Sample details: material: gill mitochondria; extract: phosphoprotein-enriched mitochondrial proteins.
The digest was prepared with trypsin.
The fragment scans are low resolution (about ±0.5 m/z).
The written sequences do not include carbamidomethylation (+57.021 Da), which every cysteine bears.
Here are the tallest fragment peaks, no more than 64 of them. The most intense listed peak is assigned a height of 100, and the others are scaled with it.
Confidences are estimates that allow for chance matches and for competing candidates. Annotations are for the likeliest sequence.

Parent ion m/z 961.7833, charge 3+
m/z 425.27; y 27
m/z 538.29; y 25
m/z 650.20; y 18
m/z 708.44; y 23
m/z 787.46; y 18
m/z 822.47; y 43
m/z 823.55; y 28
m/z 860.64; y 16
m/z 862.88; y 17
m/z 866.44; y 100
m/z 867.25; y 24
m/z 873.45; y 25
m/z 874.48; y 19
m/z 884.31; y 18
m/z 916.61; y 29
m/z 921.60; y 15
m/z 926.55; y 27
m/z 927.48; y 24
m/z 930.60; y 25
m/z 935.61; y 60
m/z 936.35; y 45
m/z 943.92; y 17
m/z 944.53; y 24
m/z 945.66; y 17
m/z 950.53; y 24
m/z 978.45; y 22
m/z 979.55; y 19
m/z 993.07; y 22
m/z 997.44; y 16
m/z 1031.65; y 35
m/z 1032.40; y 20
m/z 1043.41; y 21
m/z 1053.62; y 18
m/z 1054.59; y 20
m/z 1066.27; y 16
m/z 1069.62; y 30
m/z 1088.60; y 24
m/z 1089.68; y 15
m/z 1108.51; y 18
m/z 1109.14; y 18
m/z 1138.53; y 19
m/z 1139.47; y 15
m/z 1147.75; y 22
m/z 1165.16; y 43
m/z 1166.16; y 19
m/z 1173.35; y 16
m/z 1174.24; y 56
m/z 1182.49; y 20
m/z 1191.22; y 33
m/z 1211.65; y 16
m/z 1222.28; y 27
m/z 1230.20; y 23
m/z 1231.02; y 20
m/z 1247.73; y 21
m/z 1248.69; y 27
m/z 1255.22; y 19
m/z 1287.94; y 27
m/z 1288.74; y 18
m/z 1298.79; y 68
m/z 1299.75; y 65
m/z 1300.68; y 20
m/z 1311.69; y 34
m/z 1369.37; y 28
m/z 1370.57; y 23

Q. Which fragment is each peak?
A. 425.27 y3 | 538.29 y4 | 708.44 y6 | 787.46 y13²⁺ | 822.47 y7 | 823.55 y7 13C | 873.45 b14²⁺ | 921.60 y8 | 978.45 y9 | 1031.65 b17²⁺ | 1053.62 b9 | 1088.60 b18²⁺ | 1138.53 y10 | 1139.47 y10 13C | 1182.49 b10 | 1211.65 y20²⁺ | 1230.20 b21²⁺ | 1287.94 b22²⁺ | 1298.79 y11 | 1299.75 y11 13C | 1369.37 b23²⁺

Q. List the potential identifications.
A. SLNFLNHVQEQFQCCGVNGIIDYK
Confidence: highly likely, 90%

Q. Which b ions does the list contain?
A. b9, b10, b14, b17, b18, b21, b22 and b23.

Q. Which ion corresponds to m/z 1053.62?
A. The ion observed at m/z 1053.62 is b9. It represents the first 9 residues (SLNFLNHVQ), charge 1+.